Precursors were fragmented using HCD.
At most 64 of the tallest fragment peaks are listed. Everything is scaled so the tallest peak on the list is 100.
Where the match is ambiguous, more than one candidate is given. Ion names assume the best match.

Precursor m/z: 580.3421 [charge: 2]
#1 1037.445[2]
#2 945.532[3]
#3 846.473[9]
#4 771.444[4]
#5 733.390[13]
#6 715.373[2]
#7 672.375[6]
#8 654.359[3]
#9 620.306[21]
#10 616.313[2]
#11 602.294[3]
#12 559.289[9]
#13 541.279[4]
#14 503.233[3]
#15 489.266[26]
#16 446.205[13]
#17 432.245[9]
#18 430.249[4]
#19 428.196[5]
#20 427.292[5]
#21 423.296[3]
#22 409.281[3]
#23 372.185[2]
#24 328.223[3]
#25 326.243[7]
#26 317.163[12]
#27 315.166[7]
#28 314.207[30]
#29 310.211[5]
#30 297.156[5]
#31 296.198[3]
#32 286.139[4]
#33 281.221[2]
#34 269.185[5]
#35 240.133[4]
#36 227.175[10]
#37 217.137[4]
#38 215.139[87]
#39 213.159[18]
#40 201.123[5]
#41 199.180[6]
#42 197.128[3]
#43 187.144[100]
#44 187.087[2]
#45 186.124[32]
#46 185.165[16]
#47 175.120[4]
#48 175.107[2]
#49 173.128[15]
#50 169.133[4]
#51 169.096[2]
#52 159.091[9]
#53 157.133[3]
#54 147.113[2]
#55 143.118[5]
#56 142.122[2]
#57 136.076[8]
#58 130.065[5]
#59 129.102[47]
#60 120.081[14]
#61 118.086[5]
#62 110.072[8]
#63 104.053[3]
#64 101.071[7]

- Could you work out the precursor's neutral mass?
  First m/z − 1.00728, then × 2: 1158.670 Da.

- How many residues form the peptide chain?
  Its length is 11 residues.

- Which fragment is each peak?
  y1 118.09, y2 175.11, y4 432.25, y5 489.27, y6 620.31, y7 733.39, y8 846.47, b2 215.14, b3 314.21, b4 427.29, y3-H2O 286.14, y6-H2O 602.29, y7-H2O 715.37, b2-H2O 197.13, b3-H2O 296.20, b4-H2O 409.28, a2 187.14, internal-LV-CO 185.17, internal-GK 186.12, internal-LL-CO 199.18, internal-LV 213.16, internal-LL 227.18, internal-GKE-H2O 297.16, internal-GKE 315.17, internal-MGK 317.16, internal-LVL 326.24, internal-GKEG 372.19, internal-LMGK 430.25, internal-MGKE 446.21, imm. M 104.05

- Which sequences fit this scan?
  TLVLLMGKEGV, probability 0.99